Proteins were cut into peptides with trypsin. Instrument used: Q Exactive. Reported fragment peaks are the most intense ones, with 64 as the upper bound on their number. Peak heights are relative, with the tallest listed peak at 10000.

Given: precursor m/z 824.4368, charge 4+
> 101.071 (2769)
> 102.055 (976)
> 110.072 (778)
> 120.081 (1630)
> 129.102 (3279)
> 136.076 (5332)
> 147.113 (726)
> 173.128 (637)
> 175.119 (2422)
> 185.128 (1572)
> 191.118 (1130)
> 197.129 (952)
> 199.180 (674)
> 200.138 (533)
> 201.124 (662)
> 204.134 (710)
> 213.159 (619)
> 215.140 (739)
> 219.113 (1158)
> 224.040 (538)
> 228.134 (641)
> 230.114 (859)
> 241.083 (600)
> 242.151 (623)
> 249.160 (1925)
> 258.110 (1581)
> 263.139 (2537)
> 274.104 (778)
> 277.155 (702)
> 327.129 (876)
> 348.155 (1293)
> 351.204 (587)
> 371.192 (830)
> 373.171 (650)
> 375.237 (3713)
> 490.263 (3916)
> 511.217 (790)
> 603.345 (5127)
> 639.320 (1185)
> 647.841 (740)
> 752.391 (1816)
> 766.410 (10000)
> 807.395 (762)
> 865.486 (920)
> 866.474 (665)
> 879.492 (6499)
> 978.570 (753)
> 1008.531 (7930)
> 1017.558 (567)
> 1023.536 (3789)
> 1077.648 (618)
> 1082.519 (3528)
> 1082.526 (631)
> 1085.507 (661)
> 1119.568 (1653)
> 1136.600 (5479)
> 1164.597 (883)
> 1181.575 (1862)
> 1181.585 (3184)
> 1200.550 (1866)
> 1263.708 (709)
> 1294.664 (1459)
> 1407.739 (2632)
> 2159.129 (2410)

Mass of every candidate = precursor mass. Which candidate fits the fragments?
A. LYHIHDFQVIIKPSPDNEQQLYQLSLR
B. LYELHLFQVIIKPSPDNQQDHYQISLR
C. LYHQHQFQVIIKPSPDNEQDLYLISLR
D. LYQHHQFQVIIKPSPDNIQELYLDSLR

Pick D, LYQHHQFQVIIKPSPDNIQELYLDSLR.

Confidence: 0.99
Assignments:
175.119: y1
375.237: y3
490.263: y4
603.345: y5
766.410: y6
879.492: y7
1008.531: y8
1136.600: y9
277.155: b2
807.395: b6
1082.519: b8
1181.585: b9
1294.664: b10
647.841: b10^2
1407.739: b11
1023.536: b17^2
2159.129: b18
1119.568: y9-17
639.320: b10-17^2
249.160: a2
173.128: internal-SL-28
200.138: internal-QV-28
201.124: internal-SL
213.159: internal-VI
228.134: internal-QV
230.114: internal-QE-28
242.151: internal-IQ
258.110: internal-QE
327.129: internal-PDN
371.192: internal-IQE
511.217: internal-PSPDN
101.071: imm Q
102.055: imm E
110.072: imm H
120.081: imm F
136.076: imm Y